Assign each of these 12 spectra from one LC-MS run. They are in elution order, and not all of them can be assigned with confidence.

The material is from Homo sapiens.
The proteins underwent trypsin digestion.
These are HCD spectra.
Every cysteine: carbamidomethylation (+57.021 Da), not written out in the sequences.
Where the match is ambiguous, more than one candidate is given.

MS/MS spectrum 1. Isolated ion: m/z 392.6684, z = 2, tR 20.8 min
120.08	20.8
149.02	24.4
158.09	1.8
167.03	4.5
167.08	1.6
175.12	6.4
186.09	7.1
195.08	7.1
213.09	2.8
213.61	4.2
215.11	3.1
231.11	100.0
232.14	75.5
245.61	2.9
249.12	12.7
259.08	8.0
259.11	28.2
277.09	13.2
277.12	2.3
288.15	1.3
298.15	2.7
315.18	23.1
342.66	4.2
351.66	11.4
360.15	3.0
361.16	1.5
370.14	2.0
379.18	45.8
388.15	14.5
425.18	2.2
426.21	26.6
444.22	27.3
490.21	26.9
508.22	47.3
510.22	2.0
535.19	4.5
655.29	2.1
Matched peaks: 175.12 -> y1 +R; 232.14 -> y2 +G; 379.18 -> y3 +M[+15.9949]; 508.22 -> y4 +E; 655.29 -> y5 +F; 277.12 -> b2 +EF; 158.09 -> y1-NH3; 215.11 -> y2-NH3; 315.18 -> y3-CH4SO; 444.22 -> y4-CH4SO; 490.21 -> y4-H2O; 245.61 -> y4-H2O²⁺; 259.11 -> b2-H2O; 388.15 -> b3-H2O; 535.19 -> b4-H2O; 249.12 -> a2; 259.08 -> EM[+15.9949]-H2O internal; 277.09 -> EM[+15.9949] internal; 120.08 -> immonium F
Interpretation: EFEM[+15.9949]GR
Confidence: very strong, 99%
Mods: oxidation on M4
Error: +0.1 ppm
Cleavages seen: 5 of 5
From protein: Tyrosine-protein phosphatase non-receptor type 12 (PTPN12, Q05209)
Protein's organism: Homo sapiens

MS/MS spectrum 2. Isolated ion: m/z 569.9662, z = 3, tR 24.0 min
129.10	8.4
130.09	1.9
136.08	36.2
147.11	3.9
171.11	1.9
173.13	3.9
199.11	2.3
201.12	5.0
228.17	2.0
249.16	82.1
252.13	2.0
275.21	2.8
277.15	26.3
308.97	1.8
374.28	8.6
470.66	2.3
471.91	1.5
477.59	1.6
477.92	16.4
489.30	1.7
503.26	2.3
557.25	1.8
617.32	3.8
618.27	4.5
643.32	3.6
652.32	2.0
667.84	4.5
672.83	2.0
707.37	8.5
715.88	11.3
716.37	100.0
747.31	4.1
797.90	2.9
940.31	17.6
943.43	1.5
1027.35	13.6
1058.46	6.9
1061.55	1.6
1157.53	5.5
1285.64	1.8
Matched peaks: 147.11 -> y1 +K; 275.21 -> y2 +K; 374.28 -> y3 +V; 489.30 -> y4 +N[+0.9840]; 1061.55 -> y9; 617.32 -> y11²⁺ +AT; 667.84 -> y12²⁺ +T; 716.37 -> y13²⁺ +P; 477.92 -> y13³⁺; 797.90 -> y14²⁺ +Y; 277.15 -> b2 +IY; 129.10 -> y1-H2O; 130.09 -> y1-NH3; 707.37 -> y13-H2O²⁺; 249.16 -> a2; 171.11 -> PT-CO internal; 199.11 -> PT internal; 228.17 -> VK internal; 557.25 -> PTATGE internal; 136.08 -> immonium Y
Interpretation: IYPTATGEKEEN[+0.9840]VKK
Confidence: very strong, 99%
Mods: deamidation on N12
Error: +2.4 ppm
Cleavages seen: 9 of 14
From protein: Tyrosine-protein phosphatase non-receptor type 12 (PTPN12, Q05209)
Protein's organism: Homo sapiens

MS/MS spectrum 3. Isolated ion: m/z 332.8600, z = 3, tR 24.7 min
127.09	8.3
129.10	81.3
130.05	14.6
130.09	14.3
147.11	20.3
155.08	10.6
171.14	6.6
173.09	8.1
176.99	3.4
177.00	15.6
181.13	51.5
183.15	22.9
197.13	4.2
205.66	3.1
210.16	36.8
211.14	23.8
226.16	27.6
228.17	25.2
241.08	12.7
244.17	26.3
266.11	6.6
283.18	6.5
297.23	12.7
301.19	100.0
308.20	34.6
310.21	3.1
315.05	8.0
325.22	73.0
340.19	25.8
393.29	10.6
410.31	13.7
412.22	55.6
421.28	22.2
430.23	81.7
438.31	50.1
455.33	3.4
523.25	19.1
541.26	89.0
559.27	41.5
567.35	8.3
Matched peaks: 147.11 -> y1 +K; 244.17 -> y2 +P; 301.19 -> y3 +G; 430.23 -> y4 +E; 559.27 -> y5 +Q[+0.9840]; 228.17 -> b2 +KV; 325.22 -> b3 +P; 438.31 -> b4 +L; 567.35 -> b5 +Q[+0.9840]; 129.10 -> y1-H2O; 130.09 -> y1-NH3; 226.16 -> y2-H2O; 283.18 -> y3-H2O; 412.22 -> y4-H2O; 541.26 -> y5-H2O; 210.16 -> b2-H2O; 211.14 -> b2-NH3; 308.20 -> b3-NH3; 421.28 -> b4-NH3; 340.19 -> b6-NH3²⁺; 297.23 -> a3; 410.31 -> a4; 127.09 -> GP-CO internal; 155.08 -> GP internal; 197.13 -> VP internal; 310.21 -> VPL internal
Interpretation: KVPLQ[+0.9840]EGPK
Confidence: strong, 90%
Mods: deamidation on Q5
Error: -7.0 ppm
Cleavages seen: 7 of 8
From protein: Tyrosine-protein phosphatase non-receptor type 12 (PTPN12, Q05209)
Protein's organism: Homo sapiens

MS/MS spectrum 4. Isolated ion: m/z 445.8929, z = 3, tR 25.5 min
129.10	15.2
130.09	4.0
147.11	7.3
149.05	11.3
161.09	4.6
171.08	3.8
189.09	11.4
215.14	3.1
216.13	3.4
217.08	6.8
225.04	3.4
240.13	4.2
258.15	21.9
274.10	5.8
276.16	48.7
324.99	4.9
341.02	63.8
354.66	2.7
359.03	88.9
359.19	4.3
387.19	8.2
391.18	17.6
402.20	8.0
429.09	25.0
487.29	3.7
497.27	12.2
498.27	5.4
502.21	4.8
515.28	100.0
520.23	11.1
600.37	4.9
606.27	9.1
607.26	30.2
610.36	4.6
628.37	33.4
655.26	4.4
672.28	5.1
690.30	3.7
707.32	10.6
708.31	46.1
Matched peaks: 147.11 -> y1 +K; 276.16 -> y2 +E; 391.18 -> y3 +N[+0.9840]; 520.23 -> y4 +E; 607.26 -> y5 +S; 708.31 -> y6 +T; 354.66 -> y6²⁺; 216.13 -> b2 +KS; 402.20 -> b4 +EG; 515.28 -> b5 +L; 258.15 -> b5²⁺; 628.37 -> b6 +I; 129.10 -> y1-H2O; 130.09 -> y1-NH3; 502.21 -> y4-H2O; 690.30 -> y6-H2O; 497.27 -> b5-H2O; 610.36 -> b6-H2O; 487.29 -> a5; 600.37 -> a6; 161.09 -> TS-CO internal; 171.08 -> TS-H2O internal; 189.09 -> TS internal; 215.14 -> IT internal; 217.08 -> SE internal; 274.10 -> SEG internal; 387.19 -> SEGL internal
Interpretation: KSEGLITSEN[+0.9840]EK
Confidence: very strong, 99%
Mods: deamidation on N10
Error: +0.2 ppm
Cleavages seen: 9 of 11
From protein: Tyrosine-protein phosphatase non-receptor type 12 (PTPN12, Q05209)
Protein's organism: Homo sapiens

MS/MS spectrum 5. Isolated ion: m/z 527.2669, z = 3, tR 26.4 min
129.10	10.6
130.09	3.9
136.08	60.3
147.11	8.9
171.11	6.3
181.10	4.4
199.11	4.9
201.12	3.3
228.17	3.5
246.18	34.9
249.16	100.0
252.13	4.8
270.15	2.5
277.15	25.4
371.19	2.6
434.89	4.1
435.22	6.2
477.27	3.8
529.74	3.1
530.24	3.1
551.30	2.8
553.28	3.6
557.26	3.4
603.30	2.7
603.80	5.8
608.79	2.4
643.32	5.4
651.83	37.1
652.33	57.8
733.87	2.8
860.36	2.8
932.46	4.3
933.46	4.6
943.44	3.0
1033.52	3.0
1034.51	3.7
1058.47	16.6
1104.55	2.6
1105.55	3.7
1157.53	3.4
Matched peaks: 147.11 -> y1 +K; 246.18 -> y2 +V; 933.46 -> y8; 1034.51 -> y9 +T; 1105.55 -> y10 +A; 553.28 -> y10²⁺; 603.80 -> y11²⁺ +T; 652.33 -> y12²⁺ +P; 435.22 -> y12³⁺; 733.87 -> y13²⁺ +Y; 277.15 -> b2 +IY; 129.10 -> y1-H2O; 130.09 -> y1-NH3; 228.17 -> y2-H2O; 643.32 -> y12-H2O²⁺; 249.16 -> a2; 171.11 -> PT-CO internal; 181.10 -> PT-H2O internal; 199.11 -> PT internal; 270.15 -> PTA internal; 371.19 -> PTAT internal; 557.26 -> PTATGE internal; 136.08 -> immonium Y
Interpretation: IYPTATGEKEEN[+0.9840]VK
Confidence: very strong, 99%
Mods: deamidation on N12
Error: +0.7 ppm
Cleavages seen: 8 of 13
From protein: Tyrosine-protein phosphatase non-receptor type 12 (PTPN12, Q05209)
Protein's organism: Homo sapiens

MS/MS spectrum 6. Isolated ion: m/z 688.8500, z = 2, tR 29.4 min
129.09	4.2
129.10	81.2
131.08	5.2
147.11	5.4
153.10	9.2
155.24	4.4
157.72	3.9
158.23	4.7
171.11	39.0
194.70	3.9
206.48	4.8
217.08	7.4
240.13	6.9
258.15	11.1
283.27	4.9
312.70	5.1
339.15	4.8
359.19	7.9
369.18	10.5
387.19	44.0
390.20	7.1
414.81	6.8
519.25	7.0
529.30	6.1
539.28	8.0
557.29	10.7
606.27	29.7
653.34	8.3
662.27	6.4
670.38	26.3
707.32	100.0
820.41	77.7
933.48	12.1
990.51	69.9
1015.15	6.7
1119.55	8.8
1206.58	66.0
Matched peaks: 147.11 -> y1 +K; 390.20 -> y3 +NE; 519.25 -> y4 +E; 606.27 -> y5 +S; 707.32 -> y6 +T; 820.41 -> y7 +I; 933.48 -> y8 +L; 990.51 -> y9 +G; 1119.55 -> y10 +E; 1206.58 -> y11 +S; 171.11 -> b1 +[+42.0106]-K; 258.15 -> b2 +S; 387.19 -> b3 +E; 557.29 -> b5 +GL; 670.38 -> b6 +I; 129.10 -> y1-H2O; 240.13 -> b2-H2O; 369.18 -> b3-H2O; 539.28 -> b5-H2O; 653.34 -> b6-NH3; 359.19 -> a3; 529.30 -> a5; 217.08 -> SE internal
Interpretation: [+42.0106]-KSEGLITSENEK
Confidence: very strong, 99%
Mods: acetylation on the N-terminus
Error: +1.7 ppm
Cleavages seen: 10 of 11
From protein: Tyrosine-protein phosphatase non-receptor type 12 (PTPN12, Q05209)
Protein's organism: Homo sapiens

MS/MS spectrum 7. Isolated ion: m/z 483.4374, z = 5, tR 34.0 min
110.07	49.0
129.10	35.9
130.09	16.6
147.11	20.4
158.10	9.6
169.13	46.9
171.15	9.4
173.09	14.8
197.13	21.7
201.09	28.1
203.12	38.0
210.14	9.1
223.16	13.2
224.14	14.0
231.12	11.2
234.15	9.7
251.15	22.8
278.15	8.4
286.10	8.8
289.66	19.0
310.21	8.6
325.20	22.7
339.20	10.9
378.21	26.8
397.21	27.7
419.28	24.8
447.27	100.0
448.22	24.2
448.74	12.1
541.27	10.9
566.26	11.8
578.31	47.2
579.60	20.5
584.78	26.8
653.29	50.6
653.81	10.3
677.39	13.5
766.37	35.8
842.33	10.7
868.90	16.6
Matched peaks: 147.11 -> y1 +K; 234.15 -> y2 +S; 397.21 -> y3 +Y; 541.27 -> y9²⁺; 584.78 -> y10²⁺ +S; 868.90 -> y15²⁺; 579.60 -> y15³⁺; 197.13 -> b2 +PV; 310.21 -> b3 +L; 447.27 -> b4 +H; 224.14 -> b4²⁺; 578.31 -> b5 +M; 289.66 -> b5²⁺; 677.39 -> b6 +V; 339.20 -> b6²⁺; 129.10 -> y1-H2O; 130.09 -> y1-NH3; 169.13 -> a2; 419.28 -> a4; 203.12 -> MV-CO internal; 223.16 -> LH-CO internal; 231.12 -> MV internal; 251.15 -> LH internal; 110.07 -> immonium H
Interpretation: PVLHMVSSEQHSADLNRN[+0.9840]YSK
Confidence: moderate, 80%
Other contenders: PVLHMVSSEQHSADLN[+0.9840]RNYSK, very weak, 20%
Localization is not certain.
From protein: Tyrosine-protein phosphatase non-receptor type 12 (PTPN12, Q05209)
Protein's organism: Homo sapiens

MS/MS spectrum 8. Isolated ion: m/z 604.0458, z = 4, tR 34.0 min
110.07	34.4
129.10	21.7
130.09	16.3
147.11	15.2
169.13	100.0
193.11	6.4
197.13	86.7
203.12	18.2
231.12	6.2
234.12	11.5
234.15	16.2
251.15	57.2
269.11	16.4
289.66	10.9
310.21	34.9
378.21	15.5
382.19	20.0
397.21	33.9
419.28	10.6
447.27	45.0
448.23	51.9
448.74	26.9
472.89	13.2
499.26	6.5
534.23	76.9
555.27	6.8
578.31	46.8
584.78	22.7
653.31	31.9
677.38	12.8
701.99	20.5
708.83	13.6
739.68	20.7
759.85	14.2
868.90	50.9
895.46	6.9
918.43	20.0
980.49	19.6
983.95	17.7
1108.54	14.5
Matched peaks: 147.11 -> y1 +K; 234.15 -> y2 +S; 397.21 -> y3 +Y; 895.46 -> y7; 448.23 -> y7²⁺; 584.78 -> y10²⁺ +SAD; 653.31 -> y11²⁺ +H; 868.90 -> y15²⁺; 918.43 -> y16²⁺ +V; 983.95 -> y17²⁺ +M; 701.99 -> y18³⁺ +H; 739.68 -> y19³⁺ +L; 197.13 -> b2 +PV; 310.21 -> b3 +L; 447.27 -> b4 +H; 578.31 -> b5 +M; 289.66 -> b5²⁺; 677.38 -> b6 +V; 980.49 -> b9 +SSE; 1108.54 -> b10 +Q; 759.85 -> b14²⁺; 129.10 -> y1-H2O; 130.09 -> y1-NH3; 708.83 -> y12-NH3²⁺; 169.13 -> a2; 419.28 -> a4; 203.12 -> MV-CO internal; 231.12 -> MV internal; 251.15 -> LH internal; 269.11 -> HM internal; 382.19 -> LHM internal; 499.26 -> DLNR internal; 110.07 -> immonium H
Interpretation: PVLHMVSSEQHSADLNRN[+0.9840]YSK
Confidence: moderate, 80%
Other contenders: PVLHMVSSEQHSADLN[+0.9840]RNYSK, very weak, 15%
Localization is not certain.
From protein: Tyrosine-protein phosphatase non-receptor type 12 (PTPN12, Q05209)
Protein's organism: Homo sapiens

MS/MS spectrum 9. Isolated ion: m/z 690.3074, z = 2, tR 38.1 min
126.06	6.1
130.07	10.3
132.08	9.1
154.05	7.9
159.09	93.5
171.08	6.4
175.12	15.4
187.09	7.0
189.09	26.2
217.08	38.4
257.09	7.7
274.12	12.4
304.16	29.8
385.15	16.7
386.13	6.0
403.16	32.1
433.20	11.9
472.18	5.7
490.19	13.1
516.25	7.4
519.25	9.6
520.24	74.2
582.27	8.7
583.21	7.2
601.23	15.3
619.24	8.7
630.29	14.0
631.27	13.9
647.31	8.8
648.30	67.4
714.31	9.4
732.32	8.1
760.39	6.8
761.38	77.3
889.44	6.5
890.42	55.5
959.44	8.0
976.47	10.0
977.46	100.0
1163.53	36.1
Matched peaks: 175.12 -> y1 +R; 304.16 -> y2 +E; 433.20 -> y3 +Q[+0.9840]; 520.24 -> y4 +S; 648.30 -> y5 +Q; 761.38 -> y6 +L; 890.42 -> y7 +E; 977.46 -> y8 +S; 1163.53 -> y9 +W; 582.27 -> y9²⁺; 217.08 -> b2 +SE; 403.16 -> b3 +W; 490.19 -> b4 +S; 619.24 -> b5 +E; 732.32 -> b6 +L; 630.29 -> y5-H2O; 631.27 -> y5-NH3; 959.44 -> y8-H2O; 385.15 -> b3-H2O; 472.18 -> b4-H2O; 601.23 -> b5-H2O; 714.31 -> b6-H2O; 189.09 -> a2; 274.12 -> WS internal; 516.25 -> WSEL internal; 159.09 -> immonium W
Interpretation: SEWSELQSQ[+0.9840]ER
Confidence: very strong, 99%
Mods: deamidation on Q9
Error: +0.1 ppm
Cleavages seen: 9 of 10
From protein: Tyrosine-protein phosphatase non-receptor type 12 (PTPN12, Q05209)
Protein's organism: Homo sapiens

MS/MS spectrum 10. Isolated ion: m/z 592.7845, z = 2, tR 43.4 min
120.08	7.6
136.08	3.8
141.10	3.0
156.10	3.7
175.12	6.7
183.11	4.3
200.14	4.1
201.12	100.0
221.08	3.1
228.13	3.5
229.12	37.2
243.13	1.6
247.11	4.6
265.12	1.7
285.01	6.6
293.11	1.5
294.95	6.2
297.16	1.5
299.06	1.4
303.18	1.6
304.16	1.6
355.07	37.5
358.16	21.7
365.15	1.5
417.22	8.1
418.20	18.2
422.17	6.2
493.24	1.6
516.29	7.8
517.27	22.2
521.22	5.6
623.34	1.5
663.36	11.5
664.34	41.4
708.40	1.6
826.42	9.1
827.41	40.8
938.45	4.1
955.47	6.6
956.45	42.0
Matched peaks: 175.12 -> y1 +R; 304.16 -> y2 +Q[+0.9840]; 418.20 -> y3 +N; 517.27 -> y4 +V; 664.34 -> y5 +F; 827.41 -> y6 +Y; 956.45 -> y7 +E; 229.12 -> b2 +DI; 358.16 -> b3 +E; 521.22 -> b4 +Y; 938.45 -> y7-H2O; 201.12 -> a2; 243.13 -> IE internal; 265.12 -> EY-CO internal; 293.11 -> EY internal; 120.08 -> immonium F; 136.08 -> immonium Y
Interpretation: DIEYFVNQ[+0.9840]R
Confidence: moderate, 80%
Other contenders: DIEYFVN[+0.9840]QR, very weak, 15%
Localization is not certain.
From protein: Proline-serine-threonine phosphatase-interacting protein 2 (PSTPIP2, Q9H939)
Protein's organism: Homo sapiens

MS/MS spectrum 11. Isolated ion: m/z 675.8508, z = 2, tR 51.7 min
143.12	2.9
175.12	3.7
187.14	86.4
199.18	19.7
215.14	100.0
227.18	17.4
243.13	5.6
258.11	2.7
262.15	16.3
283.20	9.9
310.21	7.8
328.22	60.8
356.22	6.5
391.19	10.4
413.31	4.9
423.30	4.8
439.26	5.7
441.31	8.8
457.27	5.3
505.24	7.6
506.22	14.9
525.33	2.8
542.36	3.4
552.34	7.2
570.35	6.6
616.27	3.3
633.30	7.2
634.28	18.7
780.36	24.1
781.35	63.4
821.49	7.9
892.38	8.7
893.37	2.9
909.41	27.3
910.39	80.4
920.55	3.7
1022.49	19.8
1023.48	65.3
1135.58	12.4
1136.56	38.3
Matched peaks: 175.12 -> y1 +R; 262.15 -> y2 +S; 391.19 -> y3 +E; 506.22 -> y4 +N[+0.9840]; 634.28 -> y5 +Q; 781.35 -> y6 +F; 910.39 -> y7 +E; 1023.48 -> y8 +L; 1136.56 -> y9 +L; 215.14 -> b2 +TL; 328.22 -> b3 +L; 441.31 -> b4 +L; 570.35 -> b5 +E; 616.27 -> y5-H2O; 892.38 -> y7-H2O; 310.21 -> b3-H2O; 423.30 -> b4-H2O; 552.34 -> b5-H2O; 187.14 -> a2; 413.31 -> a4; 542.36 -> a5; 199.18 -> LL-CO internal; 227.18 -> LL internal; 243.13 -> LE internal; 356.22 -> LLE internal
Interpretation: TLLLEFQN[+0.9840]ESR
Confidence: moderate, 65%
Other contenders: TLLLEFQ[+0.9840]NESR, very weak, 35%
Localization is not certain.
From protein: Tyrosine-protein phosphatase non-receptor type 12 (PTPN12, Q05209)
Protein's organism: Homo sapiens

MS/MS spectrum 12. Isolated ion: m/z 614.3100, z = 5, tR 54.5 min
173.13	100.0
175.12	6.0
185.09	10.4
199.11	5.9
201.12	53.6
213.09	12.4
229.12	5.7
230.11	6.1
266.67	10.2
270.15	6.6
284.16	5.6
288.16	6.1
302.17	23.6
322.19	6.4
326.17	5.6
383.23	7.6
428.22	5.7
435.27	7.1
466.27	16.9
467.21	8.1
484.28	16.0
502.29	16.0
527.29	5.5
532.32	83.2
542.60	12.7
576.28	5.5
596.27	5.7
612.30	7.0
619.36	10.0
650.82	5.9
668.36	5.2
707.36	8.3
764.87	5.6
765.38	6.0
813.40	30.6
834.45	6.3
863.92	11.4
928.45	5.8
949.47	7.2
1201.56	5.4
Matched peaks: 175.12 -> y1 +R; 322.19 -> y2 +F; 435.27 -> y3 +L; 532.32 -> y4 +P; 266.67 -> y4²⁺; 619.36 -> y5 +S; 834.45 -> y7 +NT; 949.47 -> y8 +D; 1201.56 -> y10 +DH; 650.82 -> y11²⁺ +V; 707.36 -> y12²⁺ +L; 764.87 -> y13²⁺ +D; 813.40 -> y14²⁺ +P; 542.60 -> y14³⁺; 863.92 -> y15²⁺ +T; 576.28 -> y15³⁺; 928.45 -> y16²⁺ +E; 201.12 -> b2 +TV; 288.16 -> b3 +S; 502.29 -> b5 +LT; 270.15 -> b3-H2O; 383.23 -> b4-H2O; 484.28 -> b5-H2O; 668.36 -> b7-H2O; 173.13 -> a2; 185.09 -> PS internal; 199.11 -> TP internal; 213.09 -> PD internal; 229.12 -> VE internal; 230.11 -> TQ internal; 284.16 -> SLT-H2O internal; 302.17 -> SLT internal; 326.17 -> PDL internal; 428.22 -> PTTQ internal; 612.30 -> PSPTTQ internal; 765.38 -> y13²⁺+i
Interpretation: TVSLTPSPTTQVETPDLVDHDNTSPLFR
Confidence: very strong, 99%
Mods: none
Error: -0.3 ppm
Cleavages seen: 17 of 27
From protein: Tyrosine-protein phosphatase non-receptor type 12 (PTPN12, Q05209)
Protein's organism: Homo sapiens